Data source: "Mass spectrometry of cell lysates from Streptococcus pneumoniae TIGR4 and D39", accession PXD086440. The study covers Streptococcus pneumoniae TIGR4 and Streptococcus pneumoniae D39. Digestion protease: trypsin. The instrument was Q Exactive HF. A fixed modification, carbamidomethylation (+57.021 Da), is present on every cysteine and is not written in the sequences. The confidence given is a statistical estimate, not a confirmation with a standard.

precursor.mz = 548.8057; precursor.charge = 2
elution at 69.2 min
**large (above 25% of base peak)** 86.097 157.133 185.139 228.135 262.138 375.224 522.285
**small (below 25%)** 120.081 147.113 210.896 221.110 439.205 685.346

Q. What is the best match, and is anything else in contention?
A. ALVQYFIDK (99%)

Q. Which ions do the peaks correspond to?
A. Imm-L/I at 86.097; Imm-F at 120.081; y1 at 147.113; a2 at 157.133; internal VQ at 228.135; y2 at 262.138; y3 at 375.224; y4 at 522.285; y5 at 685.346